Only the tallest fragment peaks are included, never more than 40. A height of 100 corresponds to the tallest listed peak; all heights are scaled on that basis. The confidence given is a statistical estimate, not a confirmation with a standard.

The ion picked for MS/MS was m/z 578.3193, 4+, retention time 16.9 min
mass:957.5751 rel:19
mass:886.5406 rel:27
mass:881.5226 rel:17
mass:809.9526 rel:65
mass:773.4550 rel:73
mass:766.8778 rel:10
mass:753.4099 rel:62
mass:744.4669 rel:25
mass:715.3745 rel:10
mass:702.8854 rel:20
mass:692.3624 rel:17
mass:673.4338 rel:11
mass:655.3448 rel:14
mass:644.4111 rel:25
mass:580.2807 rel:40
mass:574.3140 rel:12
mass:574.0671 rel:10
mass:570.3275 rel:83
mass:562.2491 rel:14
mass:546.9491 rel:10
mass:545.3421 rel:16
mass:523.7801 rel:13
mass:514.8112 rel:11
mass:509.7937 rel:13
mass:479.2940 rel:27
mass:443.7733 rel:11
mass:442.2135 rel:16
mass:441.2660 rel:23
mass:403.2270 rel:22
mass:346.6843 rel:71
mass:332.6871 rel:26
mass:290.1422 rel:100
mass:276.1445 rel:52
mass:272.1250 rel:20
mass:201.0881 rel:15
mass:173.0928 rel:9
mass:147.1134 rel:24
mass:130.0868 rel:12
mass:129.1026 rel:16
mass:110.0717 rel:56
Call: NRGNHIITSAVEHHAVLNTVK
Probability: 99%
Runners-up: none
Formula: C99H164N34O30 | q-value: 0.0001 | Order not shown by the fragments: N1-N4, S9-V11, V16-N18, T19-V20
Ions assigned:
ion	m/z
imm. H	110.0717
y1-H2O	129.1026
y1-NH3	130.0868
y1	147.1134
b5(2+)	290.1422
b6(2+)	346.6843
b7(2+)	403.2270
y8(2+)	441.2660
b4	442.2135
y9(2+)	509.7937
b10-H2O(2+)	523.7801
b5-NH3	562.2491
prec-NH3(4+)	574.0671
y10(2+)	574.3140
b18(3+)	655.3448
y6	673.4338
b6	692.3624
y13(2+)	702.8854
b13(2+)	715.3745
y7	744.4669
y14(2+)	753.4099
y15(2+)	809.9526
y8	881.5226

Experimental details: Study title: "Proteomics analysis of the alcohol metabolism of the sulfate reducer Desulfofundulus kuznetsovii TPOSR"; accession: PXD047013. Organism of origin: Desulfofundulus sp. TPOSR. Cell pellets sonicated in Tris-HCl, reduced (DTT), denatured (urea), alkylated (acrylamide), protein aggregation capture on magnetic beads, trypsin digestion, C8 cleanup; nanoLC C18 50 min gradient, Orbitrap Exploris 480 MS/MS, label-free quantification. Sample conditions: strain: TPOSR (DSM 110707); genome: GCF_011393055.1; material: cells; treatment: lactate (20 mM) as electron donor; time: mid-exponential phase. Peptides were produced with trypsin as the protease. Which instrument and fragmentation? Orbitrap Exploris 480 and HCD.